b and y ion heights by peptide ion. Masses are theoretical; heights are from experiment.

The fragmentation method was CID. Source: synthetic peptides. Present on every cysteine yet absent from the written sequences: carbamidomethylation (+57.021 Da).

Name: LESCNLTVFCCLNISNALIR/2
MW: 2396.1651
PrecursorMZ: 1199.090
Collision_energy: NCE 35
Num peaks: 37
401.2871 2 y3
472.3242 2 y4
490.1966 1 b4
586.3671 6 y5
587.3240 2 y10++
604.2396 1 b5
667.3394 1 y11++
673.3992 28 y6
717.3236 4 b6
786.4832 12 y7
790.4078 1 y13++
818.3713 2 b7
840.9316 1 y14++
897.4737 1 y15++
900.5261 26 y8
917.4397 8 b8
954.4951 1 y16++
1013.6102 6 y9
1034.5105 2 y17++
1064.5081 5 b9
1078.0265 5 y18++
1142.5477 3 y19++
1173.6409 16 y10
1224.5387 1 b10
1333.6715 39 y11
1384.5695 2 b11
1480.7399 100 y12
1497.6534 3 b12
1579.8083 21 y13
1611.6964 3 b13
1680.8560 26 y14
1724.7805 13 b14
1793.9401 4 y15
1811.8125 2 b15
1907.9830 2 y16
1925.8555 2 b16
1996.8926 3 b17

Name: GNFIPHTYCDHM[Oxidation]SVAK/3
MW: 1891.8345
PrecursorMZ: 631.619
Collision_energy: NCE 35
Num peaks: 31
202.6288 1 y4++
218.1499 1 y2
319.1401 13 b3
344.6760 1 y6++
384.1954 1 b7++
402.1895 1 y7++
404.2504 3 y4
432.2242 4 b4
465.7271 1 b8++
482.2048 1 y8++
529.2769 1 b5
551.2858 1 y5
563.7365 1 y9++
603.2559 1 b10++
614.2603 3 y10++
666.3358 1 b6
671.7853 1 b11++
682.7897 4 y11++
688.3447 2 y6
731.3161 100 y12++
745.3030 1 b12++
767.3835 1 b7
787.8582 18 y13++
803.3716 1 y7
838.3532 1 b14++
861.3923 16 y14++
930.4468 1 b8
963.4023 1 y8
1126.4656 1 y9
1205.5044 1 b10
1227.5133 1 y10

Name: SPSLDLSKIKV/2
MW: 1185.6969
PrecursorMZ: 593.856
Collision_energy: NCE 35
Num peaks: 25
185.0921 2 b2
246.1812 5 y2
272.1241 2 b3
287.6998 1 y5++
344.2418 1 y6++
359.2653 4 y3
385.2082 3 b4
414.7267 3 b8++
458.2973 4 y8++
471.2687 3 b9++
487.3603 3 y4
500.2351 15 b5
501.8133 14 y9++
535.3162 100 b10++
550.3397 12 y10++
574.3923 10 y5
613.3192 5 b6
687.4763 9 y6
700.3512 2 b7
802.5033 14 y7
828.4462 6 b8
915.5873 5 y8
941.5302 30 b9
1002.6194 4 y9
1069.6252 4 b10

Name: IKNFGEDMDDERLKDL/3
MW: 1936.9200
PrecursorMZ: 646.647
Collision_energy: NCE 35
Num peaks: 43
242.1863 4 b2
247.1288 2 y2
252.1525 1 b4++
322.7081 2 y5++
345.1845 1 b6++
356.2292 3 b3
375.2238 2 y3
387.2294 11 y6++
402.6980 1 b7++
444.7429 4 y7++
468.2182 1 b8++
488.3079 3 y4
502.2564 2 y8++
503.2976 2 b4
560.3191 1 b5
567.7766 11 y9++
583.2451 4 b10++
625.2901 9 y10++
647.7664 1 b11++
689.3617 2 b6
689.8114 2 y11++
718.3221 17 y12++
725.8170 6 b12++
773.4516 3 y6
782.3590 3 b13++
791.8563 24 y13++
804.3887 5 b7
846.4065 14 b14++
848.8778 100 y14++
888.4785 3 y7
903.9200 4 b15++
912.9253 11 y15++
935.4291 2 b8
1003.5055 2 y8
1050.4561 2 b9
1134.5459 1 y9
1165.4830 5 b10
1249.5729 1 y10
1294.5256 1 b11
1378.6155 1 y11
1435.6370 1 y12
1450.6267 1 b12
1582.7053 1 y13